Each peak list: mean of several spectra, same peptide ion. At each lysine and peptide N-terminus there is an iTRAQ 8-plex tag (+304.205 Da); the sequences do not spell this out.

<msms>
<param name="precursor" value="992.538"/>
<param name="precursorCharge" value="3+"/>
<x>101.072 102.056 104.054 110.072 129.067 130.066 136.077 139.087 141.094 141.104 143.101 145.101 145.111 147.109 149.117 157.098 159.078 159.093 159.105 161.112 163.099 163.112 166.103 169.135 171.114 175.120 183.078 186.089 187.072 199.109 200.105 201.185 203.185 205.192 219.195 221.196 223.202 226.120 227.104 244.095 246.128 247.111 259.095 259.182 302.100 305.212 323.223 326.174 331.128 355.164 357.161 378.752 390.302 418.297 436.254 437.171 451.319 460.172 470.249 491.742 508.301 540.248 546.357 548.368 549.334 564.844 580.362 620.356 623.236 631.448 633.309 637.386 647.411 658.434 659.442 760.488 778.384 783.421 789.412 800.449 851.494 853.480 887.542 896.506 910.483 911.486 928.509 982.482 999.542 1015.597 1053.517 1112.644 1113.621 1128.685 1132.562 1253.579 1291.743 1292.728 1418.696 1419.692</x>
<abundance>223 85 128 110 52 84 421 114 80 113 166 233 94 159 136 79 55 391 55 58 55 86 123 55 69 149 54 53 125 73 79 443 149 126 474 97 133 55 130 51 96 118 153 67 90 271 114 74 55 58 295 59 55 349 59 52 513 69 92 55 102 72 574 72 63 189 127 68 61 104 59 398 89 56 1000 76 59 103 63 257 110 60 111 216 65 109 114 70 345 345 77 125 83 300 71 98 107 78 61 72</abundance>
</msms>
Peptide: LQIPMQIYSADGELIAQYGEK
Confidence: confident, 99%
Competing matches: nothing close
Matched intensity: 50%
Bonds covered: 13 of 20
Protein's organism: Escherichia coli
Residues the ladder does not order: P4-M5, S9-I15
Interpreted peaks: {"b3": 659.44, "b2": 546.36, "y1": 451.32, "imm Y": 136.08, "y3": 637.39, "b1": 418.30, "y6": 999.54, "b6": 1015.60, "b7": 1128.69, "internal PMQ": 357.16, "cleaved tag": 305.21, "y4": 800.45, "imm Q": 101.07, "imm M": 104.05, "y2": 580.36, "internal AD": 187.07, "y5": 928.51, "b5": 887.54, "y5-NH3": 911.49, "b8": 1291.74, "a3": 631.45, "y4-NH3": 783.42, "internal QIPM": 470.25, "internal DGE": 302.10, "imm E": 102.06, "internal AQ": 200.11, "b8 isotope": 1292.73, "y3-NH3": 620.36, "internal PMQIY": 633.31, "internal SADG": 331.13, "internal SA": 159.08, "a1": 390.30, "internal YSAD": 437.17, "internal ADG": 244.10}

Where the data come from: Biological source: Escherichia coli. The technique used to fragment the peptides was HCD.